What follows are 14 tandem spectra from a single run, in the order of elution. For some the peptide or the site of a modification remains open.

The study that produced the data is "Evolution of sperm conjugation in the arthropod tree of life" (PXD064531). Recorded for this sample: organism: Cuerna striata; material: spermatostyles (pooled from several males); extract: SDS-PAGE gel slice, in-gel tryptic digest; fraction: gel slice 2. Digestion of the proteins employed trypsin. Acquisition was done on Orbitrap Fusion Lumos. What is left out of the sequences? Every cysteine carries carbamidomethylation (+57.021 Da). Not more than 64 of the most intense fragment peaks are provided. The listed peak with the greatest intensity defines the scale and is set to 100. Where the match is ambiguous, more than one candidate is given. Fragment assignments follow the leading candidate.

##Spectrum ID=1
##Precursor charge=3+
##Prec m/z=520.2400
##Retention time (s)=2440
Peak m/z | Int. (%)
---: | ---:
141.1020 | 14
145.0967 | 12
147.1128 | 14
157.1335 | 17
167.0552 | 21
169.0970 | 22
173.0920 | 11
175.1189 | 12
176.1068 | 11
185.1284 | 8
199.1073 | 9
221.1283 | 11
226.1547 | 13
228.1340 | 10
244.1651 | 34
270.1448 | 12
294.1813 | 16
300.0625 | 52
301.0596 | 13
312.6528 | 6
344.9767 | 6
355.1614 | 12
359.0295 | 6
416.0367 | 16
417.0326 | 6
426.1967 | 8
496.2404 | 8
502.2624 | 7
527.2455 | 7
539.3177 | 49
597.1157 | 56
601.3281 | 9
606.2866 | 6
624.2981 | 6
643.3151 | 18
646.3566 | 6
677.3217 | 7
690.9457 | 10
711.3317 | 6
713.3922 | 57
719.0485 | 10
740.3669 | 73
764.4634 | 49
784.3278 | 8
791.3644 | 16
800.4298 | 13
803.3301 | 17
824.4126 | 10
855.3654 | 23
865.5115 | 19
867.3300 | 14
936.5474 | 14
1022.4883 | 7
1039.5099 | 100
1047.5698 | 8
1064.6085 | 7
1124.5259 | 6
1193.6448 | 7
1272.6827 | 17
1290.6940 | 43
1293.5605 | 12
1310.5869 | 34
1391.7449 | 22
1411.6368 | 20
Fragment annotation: y_1 +R 175.1189 | y_6 713.3922 | y_9 +CNH 1124.5259 | y_11 +GE 1310.5869 | y_12 +T 1411.6368 | y_11-17 1293.5605 | a_2 221.1283
What it could be:
1. FTGECNHPEAQIR (highly likely, 90%)
Calculated mass: 1557.6994 Da | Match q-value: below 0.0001

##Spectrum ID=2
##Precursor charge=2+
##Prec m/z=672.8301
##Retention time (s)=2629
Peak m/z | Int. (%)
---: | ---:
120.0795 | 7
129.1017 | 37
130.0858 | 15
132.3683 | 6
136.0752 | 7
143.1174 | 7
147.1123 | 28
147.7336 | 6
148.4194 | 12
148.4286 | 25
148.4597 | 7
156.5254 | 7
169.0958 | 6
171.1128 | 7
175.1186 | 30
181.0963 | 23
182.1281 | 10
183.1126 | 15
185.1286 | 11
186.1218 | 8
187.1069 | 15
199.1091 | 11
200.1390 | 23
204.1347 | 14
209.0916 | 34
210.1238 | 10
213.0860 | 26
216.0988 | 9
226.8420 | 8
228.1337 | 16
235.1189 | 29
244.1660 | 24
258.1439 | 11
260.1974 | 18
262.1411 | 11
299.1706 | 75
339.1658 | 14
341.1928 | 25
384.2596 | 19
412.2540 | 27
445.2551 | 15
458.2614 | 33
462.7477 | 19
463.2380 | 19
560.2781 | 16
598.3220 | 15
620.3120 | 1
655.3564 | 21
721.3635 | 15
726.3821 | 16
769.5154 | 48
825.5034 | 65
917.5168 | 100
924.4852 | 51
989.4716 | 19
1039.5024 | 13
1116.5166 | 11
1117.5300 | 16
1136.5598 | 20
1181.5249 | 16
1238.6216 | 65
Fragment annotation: y_1 +K 147.1123 | y_2 +G 204.1347 | y_3 +H 341.1928 | y_6 +SAV 598.3220 | y_7 +Q 726.3821 | y_9 +PT 924.4852 | y_9(2+) 462.7477 | y_10 +D 1039.5024 | y_11 +P 1136.5598 | b_2 +[Gln->pyro-Glu]-QP 209.0916 | y_1-18 129.1017 | y_1-17 130.0858 | y_2-18 186.1218 | y_2-17 187.1069 | y_11-17(2+) 560.2781 | b_12-17 1181.5249 | a_2 181.0963 | internal SAV 258.1439
What it could be:
1. [Gln->pyro-Glu]-QPPDPTQSAVHGK (almost certain, 99%)
Calculated mass: 1343.6470 Da | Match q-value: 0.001

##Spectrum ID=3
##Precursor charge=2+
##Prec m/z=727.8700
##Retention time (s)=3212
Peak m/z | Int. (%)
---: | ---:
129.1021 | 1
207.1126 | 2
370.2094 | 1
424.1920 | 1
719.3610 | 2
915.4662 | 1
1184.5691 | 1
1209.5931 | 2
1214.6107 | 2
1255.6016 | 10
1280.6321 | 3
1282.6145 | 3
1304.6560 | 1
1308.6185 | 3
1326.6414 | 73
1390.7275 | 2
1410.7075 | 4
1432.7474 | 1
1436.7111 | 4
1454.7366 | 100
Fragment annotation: y_14 1326.6414 | b_14 1308.6185 | y_1-18 129.1021 | a_14 1280.6321 | p-17(2+) 719.3610 | p 1454.7366
What it could be:
1. KGGGLFGGVM[Oxidation]ESTAK (about even, 60%)

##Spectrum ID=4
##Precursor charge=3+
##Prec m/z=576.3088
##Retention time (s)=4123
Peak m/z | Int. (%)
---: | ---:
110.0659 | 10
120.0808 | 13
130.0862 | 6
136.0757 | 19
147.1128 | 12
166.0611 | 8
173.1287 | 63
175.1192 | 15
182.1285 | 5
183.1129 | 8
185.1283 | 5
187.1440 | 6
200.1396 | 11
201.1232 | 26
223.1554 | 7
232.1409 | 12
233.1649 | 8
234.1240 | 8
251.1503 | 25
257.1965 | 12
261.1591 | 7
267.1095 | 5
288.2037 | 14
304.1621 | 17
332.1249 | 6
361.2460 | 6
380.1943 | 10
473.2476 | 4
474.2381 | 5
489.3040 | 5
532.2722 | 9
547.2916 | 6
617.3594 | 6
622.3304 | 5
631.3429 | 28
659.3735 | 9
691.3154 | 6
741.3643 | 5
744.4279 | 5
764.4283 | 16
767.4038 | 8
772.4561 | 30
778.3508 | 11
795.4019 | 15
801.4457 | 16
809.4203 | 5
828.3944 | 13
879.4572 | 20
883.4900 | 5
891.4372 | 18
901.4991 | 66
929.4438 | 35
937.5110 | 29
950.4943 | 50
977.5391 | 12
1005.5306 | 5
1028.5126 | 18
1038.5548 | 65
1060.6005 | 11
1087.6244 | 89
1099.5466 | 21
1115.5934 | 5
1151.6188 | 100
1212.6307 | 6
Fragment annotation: y_1 +R 175.1192 | y_2 +G 232.1409 | y_7 741.3643 | y_8 +S 828.3944 | y_9 +T 929.4438 | y_10 +V 1028.5126 | y_11 +A 1099.5466 | y_12 +L 1212.6307 | a_2 200.1396
What it could be:
1. QVSSILAVTSGHSIDGR (highly likely, 90%)
Calculated mass: 1725.9010 Da | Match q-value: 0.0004
Probable co-eluting peptide: SLADFQQTLK [z=2] - y_1 147.1128 | b_2 201.1232 | y_3 361.2460 | y_4 489.3040 | y_5 617.3594 | y_6 764.4283 | y_7 879.4572 | y_8 950.4943

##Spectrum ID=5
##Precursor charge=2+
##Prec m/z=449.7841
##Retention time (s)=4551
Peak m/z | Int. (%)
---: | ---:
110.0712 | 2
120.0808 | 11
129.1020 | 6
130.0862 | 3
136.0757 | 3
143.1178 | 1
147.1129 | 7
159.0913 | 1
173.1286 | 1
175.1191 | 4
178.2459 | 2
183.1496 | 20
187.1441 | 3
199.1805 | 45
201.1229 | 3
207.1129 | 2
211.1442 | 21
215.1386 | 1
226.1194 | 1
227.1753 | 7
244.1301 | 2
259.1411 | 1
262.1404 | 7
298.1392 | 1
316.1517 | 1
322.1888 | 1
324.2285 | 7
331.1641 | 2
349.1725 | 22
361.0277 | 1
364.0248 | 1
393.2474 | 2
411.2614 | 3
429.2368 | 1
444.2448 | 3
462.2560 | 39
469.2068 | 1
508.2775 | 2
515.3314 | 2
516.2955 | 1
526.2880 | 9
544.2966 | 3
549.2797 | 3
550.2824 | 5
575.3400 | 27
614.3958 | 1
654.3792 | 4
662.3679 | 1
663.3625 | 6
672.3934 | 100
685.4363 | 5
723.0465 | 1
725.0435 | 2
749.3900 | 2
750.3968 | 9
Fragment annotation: y_1 +K 147.1129 | y_2 +D 262.1404 | y_3 +S 349.1725 | y_4 +L 462.2560 | y_5 +L 575.3400 | b_2 +LP 211.1442 | b_3 +L 324.2285 | y_1-18 129.1020 | y_1-17 130.0862 | y_2-18 244.1301 | y_3-18 331.1641 | y_4-18 444.2448 | a_2 183.1496 | internal LSD-18 298.1392 | internal LSD 316.1517 | internal LLSD 429.2368
What it could be:
1. LPLLLSDK (almost certain, 99%)
Calculated mass: 897.5535 Da | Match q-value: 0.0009

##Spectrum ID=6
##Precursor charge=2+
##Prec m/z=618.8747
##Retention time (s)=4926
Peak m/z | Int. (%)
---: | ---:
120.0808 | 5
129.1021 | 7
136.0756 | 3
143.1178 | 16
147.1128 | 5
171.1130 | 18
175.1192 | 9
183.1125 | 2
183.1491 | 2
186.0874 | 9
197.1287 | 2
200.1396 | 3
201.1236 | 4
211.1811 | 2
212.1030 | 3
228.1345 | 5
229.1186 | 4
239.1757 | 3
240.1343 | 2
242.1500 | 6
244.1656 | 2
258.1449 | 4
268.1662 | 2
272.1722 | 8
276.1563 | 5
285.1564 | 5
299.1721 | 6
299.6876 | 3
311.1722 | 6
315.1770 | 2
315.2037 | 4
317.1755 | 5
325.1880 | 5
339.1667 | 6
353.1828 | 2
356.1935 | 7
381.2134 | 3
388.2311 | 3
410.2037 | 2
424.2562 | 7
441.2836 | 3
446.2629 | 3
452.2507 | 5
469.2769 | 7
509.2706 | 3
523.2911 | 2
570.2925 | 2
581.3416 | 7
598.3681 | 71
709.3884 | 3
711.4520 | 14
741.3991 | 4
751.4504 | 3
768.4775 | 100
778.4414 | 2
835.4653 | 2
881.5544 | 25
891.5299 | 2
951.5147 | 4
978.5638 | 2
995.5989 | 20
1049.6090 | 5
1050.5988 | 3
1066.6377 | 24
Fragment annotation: y_1 +R 175.1192 | y_3 +NV 388.2311 | y_5 +PI 598.3681 | y_6 +L 711.4520 | y_7 +G 768.4775 | y_8 +L 881.5544 | y_8(2+) 441.2836 | y_9 +N 995.5989 | y_10 +A 1066.6377 | b_2 +AV 171.1130 | b_3 +A 242.1500 | b_4 +N 356.1935 | b_5 +L 469.2769 | y_5-17 581.3416 | y_7-17 751.4504 | y_10-17 1049.6090 | b_4-17 339.1667 | b_5-17 452.2507 | b_6-17 509.2706 | a_2 143.1178 | internal AN 186.0874 | internal NL-28 200.1396 | internal NL 228.1345 | internal GLP 268.1662 | internal VAN 285.1564 | internal ANL 299.1721 | internal PIN 325.1880 | internal PINV 424.2562
What it could be:
1. AVANLGLPINVR (almost certain, 99%)
Calculated mass: 1235.7350 Da | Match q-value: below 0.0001

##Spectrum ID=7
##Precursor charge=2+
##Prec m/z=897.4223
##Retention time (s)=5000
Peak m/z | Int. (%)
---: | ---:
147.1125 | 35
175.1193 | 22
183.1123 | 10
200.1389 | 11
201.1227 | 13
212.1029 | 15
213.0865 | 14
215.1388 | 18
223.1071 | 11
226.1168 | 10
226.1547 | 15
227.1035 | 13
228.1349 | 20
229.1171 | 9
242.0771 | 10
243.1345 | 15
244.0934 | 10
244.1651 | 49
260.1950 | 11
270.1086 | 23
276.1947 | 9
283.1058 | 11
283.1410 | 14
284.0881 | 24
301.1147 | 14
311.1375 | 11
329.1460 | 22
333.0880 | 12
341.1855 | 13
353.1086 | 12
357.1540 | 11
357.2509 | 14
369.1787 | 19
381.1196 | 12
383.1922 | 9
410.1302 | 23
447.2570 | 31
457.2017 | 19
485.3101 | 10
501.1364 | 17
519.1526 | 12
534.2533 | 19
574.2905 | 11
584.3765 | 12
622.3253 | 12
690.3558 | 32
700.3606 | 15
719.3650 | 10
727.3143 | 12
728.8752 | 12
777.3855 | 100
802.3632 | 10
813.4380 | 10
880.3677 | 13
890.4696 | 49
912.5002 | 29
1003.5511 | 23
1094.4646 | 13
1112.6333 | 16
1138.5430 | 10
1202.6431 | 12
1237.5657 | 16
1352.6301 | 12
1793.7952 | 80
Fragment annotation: y_1 +K 147.1125 | y_2 +P 244.1651 | y_3 +L 357.2509 | y_4 +Q 485.3101 | y_5 +V 584.3765 | y_7 +ND 813.4380 | y_8 +V 912.5002 | y_10 +SL 1112.6333 | b_5 519.1526 | y_2-18 226.1547 | b_3-18 284.0881 | b_5-18 501.1364
What it could be:
1. EGDCGYSLVNDVQLPK (almost certain, 99%)
Calculated mass: 1792.8302 Da | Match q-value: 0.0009

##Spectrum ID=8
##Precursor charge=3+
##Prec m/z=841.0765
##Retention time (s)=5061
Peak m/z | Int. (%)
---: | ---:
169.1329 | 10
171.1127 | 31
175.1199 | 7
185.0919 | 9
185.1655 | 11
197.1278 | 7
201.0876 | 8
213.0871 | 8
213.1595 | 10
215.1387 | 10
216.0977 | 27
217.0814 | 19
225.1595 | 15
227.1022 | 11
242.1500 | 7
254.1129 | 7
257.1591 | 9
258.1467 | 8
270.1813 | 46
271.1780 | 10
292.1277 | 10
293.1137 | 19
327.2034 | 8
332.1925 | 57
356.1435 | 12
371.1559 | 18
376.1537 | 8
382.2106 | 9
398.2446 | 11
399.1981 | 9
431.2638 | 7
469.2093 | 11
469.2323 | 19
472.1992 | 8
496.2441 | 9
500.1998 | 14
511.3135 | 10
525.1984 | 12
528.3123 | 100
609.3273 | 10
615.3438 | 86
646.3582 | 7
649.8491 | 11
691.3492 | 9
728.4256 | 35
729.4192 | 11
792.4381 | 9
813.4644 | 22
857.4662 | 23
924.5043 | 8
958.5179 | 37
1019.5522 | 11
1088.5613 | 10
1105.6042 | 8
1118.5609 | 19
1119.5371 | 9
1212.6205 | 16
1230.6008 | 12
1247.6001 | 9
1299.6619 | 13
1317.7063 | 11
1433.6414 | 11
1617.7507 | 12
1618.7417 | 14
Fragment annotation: y_3 +GQK 332.1925 | y_4 +V 431.2638 | y_5 +P 528.3123 | y_6 +S 615.3438 | y_7 +L 728.4256 | y_8 +E 857.4662 | y_9 +T 958.5179 | y_10 +C 1118.5609 | y_11 +E 1247.6001 | y_13 +GE 1433.6414 | y_15 +PS 1617.7507 | b_2 +GL 171.1127 | b_3 +V 270.1813 | b_11 1088.5613 | y_2-18 257.1591 | y_2-17 258.1467 | internal PV-28 169.1329 | internal PS 185.0919 | internal LV-28 185.1655 | internal PV 197.1278 | internal LV 213.1595 | internal IGA 242.1500 | internal GAY 292.1277 | internal YE 293.1137 | internal PSGE 371.1559 | internal PVGQ 382.2106 | internal PSGEE 500.1998 | y_15 iso1 1618.7417
What it could be:
1. GLVIGAYETPSGEECTELSPVGQK (almost certain, 99%)
Calculated mass: 2520.2054 Da | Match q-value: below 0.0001

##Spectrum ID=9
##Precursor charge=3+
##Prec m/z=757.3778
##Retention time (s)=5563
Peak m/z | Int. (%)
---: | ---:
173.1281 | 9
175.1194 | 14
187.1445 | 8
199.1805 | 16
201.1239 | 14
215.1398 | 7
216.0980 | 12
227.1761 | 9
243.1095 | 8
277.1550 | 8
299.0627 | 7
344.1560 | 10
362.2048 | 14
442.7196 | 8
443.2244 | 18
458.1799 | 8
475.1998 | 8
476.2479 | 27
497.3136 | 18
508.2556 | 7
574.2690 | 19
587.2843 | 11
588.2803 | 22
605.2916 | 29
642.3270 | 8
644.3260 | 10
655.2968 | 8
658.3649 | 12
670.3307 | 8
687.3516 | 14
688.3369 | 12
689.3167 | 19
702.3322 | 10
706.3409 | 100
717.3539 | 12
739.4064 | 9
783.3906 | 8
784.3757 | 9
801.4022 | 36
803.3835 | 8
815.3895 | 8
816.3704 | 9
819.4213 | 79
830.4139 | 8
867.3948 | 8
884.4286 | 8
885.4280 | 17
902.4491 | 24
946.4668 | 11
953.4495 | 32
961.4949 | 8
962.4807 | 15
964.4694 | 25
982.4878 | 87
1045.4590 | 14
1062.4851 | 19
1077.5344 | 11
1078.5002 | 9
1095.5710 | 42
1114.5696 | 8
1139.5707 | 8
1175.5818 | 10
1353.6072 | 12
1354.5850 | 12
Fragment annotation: y_3 +NTK 362.2048 | y_4 +N 476.2479 | y_5 +E 605.2916 | y_6 +T 706.3409 | y_7 +L 819.4213 | y_8 +Y 982.4878 | y_9 +L 1095.5710 | b_2 +VT 201.1239 | b_4 +NQ 443.2244 | b_5 +M 574.2690 | b_6 +L 687.3516 | b_7 +N 801.4022 | b_8 +T 902.4491 | b_9 +C 1062.4851 | y_5-18 587.2843 | y_6-18 688.3369 | y_6-17 689.3167 | y_8-18 964.4694 | b_6-17 670.3307 | b_7-18 783.3906 | b_7-17 784.3757 | b_8-18 884.4286 | b_9-17 1045.4590 | a_2 173.1281 | internal LT-28 187.1445 | internal IL-28 199.1805 | internal LT 215.1398 | internal TN 216.0980 | internal IL 227.1761 | internal NQ 243.1095 | internal LY 277.1550 | internal TNQ 344.1560 | internal TNQM 475.1998
What it could be:
1. VTNQMLNTCILYLTENNTK (almost certain, 99%)
Calculated mass: 2269.1083 Da | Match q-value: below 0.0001

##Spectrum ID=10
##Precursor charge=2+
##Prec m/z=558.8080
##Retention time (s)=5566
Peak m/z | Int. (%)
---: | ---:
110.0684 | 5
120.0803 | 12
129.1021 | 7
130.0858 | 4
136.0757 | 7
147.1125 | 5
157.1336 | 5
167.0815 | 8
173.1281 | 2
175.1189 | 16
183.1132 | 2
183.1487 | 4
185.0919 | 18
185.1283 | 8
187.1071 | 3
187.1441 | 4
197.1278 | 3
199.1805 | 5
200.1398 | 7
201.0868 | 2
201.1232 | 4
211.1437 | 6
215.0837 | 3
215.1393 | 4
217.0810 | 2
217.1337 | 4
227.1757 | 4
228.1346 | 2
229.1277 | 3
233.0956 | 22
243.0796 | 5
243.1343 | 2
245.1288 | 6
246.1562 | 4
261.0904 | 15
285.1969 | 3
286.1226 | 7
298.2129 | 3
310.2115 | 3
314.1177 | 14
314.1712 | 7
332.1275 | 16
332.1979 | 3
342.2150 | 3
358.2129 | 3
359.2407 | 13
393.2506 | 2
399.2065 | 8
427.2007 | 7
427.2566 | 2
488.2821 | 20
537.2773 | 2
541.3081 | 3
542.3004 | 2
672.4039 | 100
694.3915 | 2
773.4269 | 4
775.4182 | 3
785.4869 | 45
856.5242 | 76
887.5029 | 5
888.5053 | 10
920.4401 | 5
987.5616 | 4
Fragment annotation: y_1 +R 175.1189 | y_2 +A 246.1562 | y_3 +L 359.2407 | y_4 +E 488.2821 | y_6 +LA 672.4039 | y_7 +L 785.4869 | y_7(2+) 393.2506 | y_8 +A 856.5242 | y_9 +M 987.5616 | b_2 +EM 261.0904 | b_3 +A 332.1275 | y_2-17 229.1277 | y_3-17 342.2150 | y_5-18 541.3081 | b_2-18 243.0796 | b_3-18 314.1177 | b_4-18 427.2007 | a_2 233.0956 | internal AL-28 157.1336 | internal AL 185.1283 | internal LL-28 199.1805 | internal AE 201.0868 | internal EL-28 215.1393 | internal LL 227.1757 | internal EL 243.1343 | internal ALL 298.2129 | internal LAE 314.1712 | internal LLAE 427.2566
What it could be:
1. EMALLAELAR (almost certain, 99%)
Calculated mass: 1115.6009 Da | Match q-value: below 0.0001

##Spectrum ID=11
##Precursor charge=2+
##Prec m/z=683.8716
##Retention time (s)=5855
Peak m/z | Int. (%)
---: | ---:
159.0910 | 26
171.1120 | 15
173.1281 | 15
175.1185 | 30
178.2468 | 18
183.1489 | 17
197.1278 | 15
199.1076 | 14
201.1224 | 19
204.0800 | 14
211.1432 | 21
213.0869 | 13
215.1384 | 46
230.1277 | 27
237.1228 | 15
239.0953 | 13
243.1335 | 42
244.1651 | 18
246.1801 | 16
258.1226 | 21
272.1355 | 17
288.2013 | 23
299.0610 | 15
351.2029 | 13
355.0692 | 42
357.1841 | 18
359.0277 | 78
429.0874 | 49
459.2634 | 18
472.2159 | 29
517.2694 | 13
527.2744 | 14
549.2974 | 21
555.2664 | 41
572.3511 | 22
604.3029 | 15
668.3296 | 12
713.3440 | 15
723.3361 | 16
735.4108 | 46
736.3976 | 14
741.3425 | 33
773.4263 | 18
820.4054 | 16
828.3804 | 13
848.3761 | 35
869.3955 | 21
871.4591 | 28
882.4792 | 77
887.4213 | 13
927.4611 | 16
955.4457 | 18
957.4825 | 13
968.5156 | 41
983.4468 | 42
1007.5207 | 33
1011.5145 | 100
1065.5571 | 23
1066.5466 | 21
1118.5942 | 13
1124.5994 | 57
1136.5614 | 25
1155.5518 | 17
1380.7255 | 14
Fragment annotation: y_1 +R 175.1185 | y_4 +GQV 459.2634 | y_5 +L 572.3511 | y_6 +Y 735.4108 | y_7 +F 882.4792 | y_8 +E 1011.5145 | y_9 +I 1124.5994 | b_2 +EL 243.1335 | a_2 215.1384
What it could be:
1. ELIEFYLGQVR (almost certain, 99%)
Calculated mass: 1365.7293 Da | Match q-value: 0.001

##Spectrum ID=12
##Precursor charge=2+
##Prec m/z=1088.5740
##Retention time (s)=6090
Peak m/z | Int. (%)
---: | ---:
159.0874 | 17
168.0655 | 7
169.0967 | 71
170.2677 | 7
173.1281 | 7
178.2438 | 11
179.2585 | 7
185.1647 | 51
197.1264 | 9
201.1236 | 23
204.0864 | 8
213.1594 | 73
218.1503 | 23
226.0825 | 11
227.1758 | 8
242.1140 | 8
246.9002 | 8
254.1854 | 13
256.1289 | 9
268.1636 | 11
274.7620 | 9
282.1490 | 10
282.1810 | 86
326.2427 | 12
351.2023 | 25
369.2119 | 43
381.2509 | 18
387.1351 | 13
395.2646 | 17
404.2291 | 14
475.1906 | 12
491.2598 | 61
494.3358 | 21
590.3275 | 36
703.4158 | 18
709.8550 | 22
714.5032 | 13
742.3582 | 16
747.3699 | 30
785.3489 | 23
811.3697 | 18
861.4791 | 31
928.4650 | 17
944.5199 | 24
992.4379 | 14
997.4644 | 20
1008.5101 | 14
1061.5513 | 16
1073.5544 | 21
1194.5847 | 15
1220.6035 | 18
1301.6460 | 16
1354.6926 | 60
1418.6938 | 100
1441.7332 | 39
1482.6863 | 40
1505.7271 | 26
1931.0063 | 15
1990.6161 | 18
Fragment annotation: y_2 +AK 218.1503 | y_3 +W 404.2291 | y_4 +S 491.2598 | y_5 +V 590.3275 | y_6 +I 703.4158 | y_8 +GT 861.4791 | y_9 +M[Oxidation] 1008.5101 | y_13 1482.6863 | b_2 +VL 213.1594 | b_3 +L 326.2427 | b_5 +PA 494.3358 | y_2-17 201.1236 | y_9-64 944.5199 | y_10-64 1073.5544 | y_13-64 1418.6938 | y_14-64 1505.7271 | a_2 185.1647 | internal LPA 282.1810 | internal PALS 369.2119 | internal LLPA 395.2646
What it could be:
1. VLLPALSPTM[Oxidation]EM[Oxidation]GTIVSWAK (almost certain, 99%)
Calculated mass: 2175.1320 Da | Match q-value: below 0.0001

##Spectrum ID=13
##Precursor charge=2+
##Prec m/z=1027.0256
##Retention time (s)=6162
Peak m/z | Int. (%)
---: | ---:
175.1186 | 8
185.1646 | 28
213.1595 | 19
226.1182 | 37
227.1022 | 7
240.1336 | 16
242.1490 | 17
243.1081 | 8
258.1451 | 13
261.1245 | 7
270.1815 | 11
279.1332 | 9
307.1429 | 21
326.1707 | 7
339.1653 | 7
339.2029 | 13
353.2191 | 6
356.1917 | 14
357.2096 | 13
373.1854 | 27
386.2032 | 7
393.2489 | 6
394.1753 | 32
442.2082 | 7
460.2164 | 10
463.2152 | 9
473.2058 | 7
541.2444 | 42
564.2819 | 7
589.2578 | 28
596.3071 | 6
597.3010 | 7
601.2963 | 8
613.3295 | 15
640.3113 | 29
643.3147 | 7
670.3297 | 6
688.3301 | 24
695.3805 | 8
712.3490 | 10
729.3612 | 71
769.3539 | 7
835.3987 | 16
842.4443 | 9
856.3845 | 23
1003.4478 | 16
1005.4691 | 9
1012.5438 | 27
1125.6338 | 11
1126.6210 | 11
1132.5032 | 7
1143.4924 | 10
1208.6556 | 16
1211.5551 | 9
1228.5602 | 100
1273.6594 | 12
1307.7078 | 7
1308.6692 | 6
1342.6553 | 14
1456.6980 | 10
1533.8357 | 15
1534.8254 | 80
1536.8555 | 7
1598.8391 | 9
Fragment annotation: y_2 +CK 307.1429 | y_3 +S 394.1753 | y_4 +F 541.2444 | y_5 +V 640.3113 | y_6 +E 769.3539 | y_7 +S 856.3845 | y_8 +F 1003.4478 | y_10 +PQ 1228.5602 | b_2 +VI 213.1595 | b_3 +G 270.1815 | b_4 +S 357.2096 | b_4-18 339.2029 | a_2 185.1646 | internal IGS-18 240.1336 | internal IGS 258.1451 | internal LQN 356.1917 | internal PQF 373.1854 | internal GSLQ 386.2032 | internal PQFS 460.2164 | internal FSEV 463.2152 | internal PQFSE 589.2578 | internal PQFSEV 688.3301
What it could be:
1. VIGSLQNLPQFSEVFSCK (almost certain, 99%)
Calculated mass: 2052.0350 Da | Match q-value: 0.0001

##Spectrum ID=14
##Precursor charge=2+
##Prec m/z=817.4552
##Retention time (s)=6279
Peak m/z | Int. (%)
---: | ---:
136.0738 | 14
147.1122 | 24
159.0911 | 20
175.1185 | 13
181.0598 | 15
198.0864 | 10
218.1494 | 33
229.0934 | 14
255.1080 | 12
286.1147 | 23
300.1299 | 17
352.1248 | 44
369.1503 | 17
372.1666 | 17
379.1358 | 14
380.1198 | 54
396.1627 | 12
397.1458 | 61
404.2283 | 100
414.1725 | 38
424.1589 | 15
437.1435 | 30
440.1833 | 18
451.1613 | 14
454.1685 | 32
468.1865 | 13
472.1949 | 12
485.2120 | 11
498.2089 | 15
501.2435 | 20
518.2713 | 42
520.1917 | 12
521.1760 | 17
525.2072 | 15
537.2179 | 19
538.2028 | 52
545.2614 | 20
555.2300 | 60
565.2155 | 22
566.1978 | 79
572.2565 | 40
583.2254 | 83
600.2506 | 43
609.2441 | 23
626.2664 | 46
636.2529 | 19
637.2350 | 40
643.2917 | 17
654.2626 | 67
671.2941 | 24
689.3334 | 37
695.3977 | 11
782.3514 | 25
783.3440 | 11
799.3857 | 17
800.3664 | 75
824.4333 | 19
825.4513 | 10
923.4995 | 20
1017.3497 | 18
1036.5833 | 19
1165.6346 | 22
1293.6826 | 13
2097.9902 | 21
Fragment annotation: y_1 +R 175.1185 | y_6 695.3977 | y_7 +E 824.4333 | y_8 +V 923.4995 | y_9 +L 1036.5833 | y_10 +E 1165.6346 | y_11 +Q 1293.6826
What it could be:
1. GGILQELVELGHNVR (highly likely, 90%)
Calculated mass: 1632.8948 Da | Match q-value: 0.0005